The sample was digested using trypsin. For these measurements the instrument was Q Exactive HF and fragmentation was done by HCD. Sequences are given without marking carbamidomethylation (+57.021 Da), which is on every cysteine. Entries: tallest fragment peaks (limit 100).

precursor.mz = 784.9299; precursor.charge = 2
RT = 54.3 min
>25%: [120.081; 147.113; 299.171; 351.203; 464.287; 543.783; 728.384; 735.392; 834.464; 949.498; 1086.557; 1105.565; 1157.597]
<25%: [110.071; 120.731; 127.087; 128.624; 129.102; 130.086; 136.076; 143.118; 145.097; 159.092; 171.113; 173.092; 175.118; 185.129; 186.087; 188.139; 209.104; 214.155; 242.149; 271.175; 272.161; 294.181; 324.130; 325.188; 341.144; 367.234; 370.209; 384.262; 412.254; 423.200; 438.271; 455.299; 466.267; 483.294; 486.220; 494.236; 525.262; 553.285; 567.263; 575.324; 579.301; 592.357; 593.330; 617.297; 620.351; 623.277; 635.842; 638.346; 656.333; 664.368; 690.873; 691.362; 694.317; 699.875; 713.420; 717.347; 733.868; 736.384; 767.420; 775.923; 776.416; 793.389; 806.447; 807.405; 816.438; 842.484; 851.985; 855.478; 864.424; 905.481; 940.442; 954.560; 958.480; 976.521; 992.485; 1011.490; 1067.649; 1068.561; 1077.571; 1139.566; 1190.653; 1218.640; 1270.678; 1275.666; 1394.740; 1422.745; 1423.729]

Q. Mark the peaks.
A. 147.113 [y1], 294.181 [y2], 351.203 [y3], 464.287 [y4], 593.330 [y5], 664.368 [y6], 949.498 [y9], 1086.557 [y10], 543.783 [y10++], 1157.597 [y11], 579.301 [y11++], 1270.678 [y12], 635.842 [y12++], 699.875 [y13++], 728.384 [y14++], 171.113 [b2], 299.171 [b3], 412.254 [b4], 483.294 [b5], 620.351 [b6], 905.481 [b9], 976.521 [b10], 1105.565 [b11], 553.285 [b11++], 1218.640 [b12], 1275.666 [b13], 1422.745 [b14], 129.102 [y1-H2O], 130.086 [y1-NH3], 575.324 [y5-H2O], 690.873 [y13-H2O++], 691.362 [y13-NH3++], 466.267 [b5-NH3], 816.438 [b8-H2O], 143.118 [a2], 271.175 [a3], 384.262 [a4], 455.299 [a5], 592.357 [a6], 1077.571 [a11], 1190.653 [a12], 1394.740 [a14], 775.923 [precursor-H2O++], 776.416 [precursor-NH3++], 185.129 [internal LA], 186.087 [internal GQ], 209.104 [internal AH], 214.155 [internal QL-CO], 242.149 [internal QL], 324.130 [internal AHD], 370.209 [internal GQLA], 423.200 [internal AHDV], 110.071 [immonium H], 120.081 [immonium F]

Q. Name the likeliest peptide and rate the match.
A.
1) LGQLAHDVAAELGFK, 0.90

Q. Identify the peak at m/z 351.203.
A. m/z 351.203 is identified as y3, representing the last 3 residues (GFK), charge 1+.

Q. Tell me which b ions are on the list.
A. b2, b3, b4, b5, b6, b9, b10, b11, b12, b13 and b14.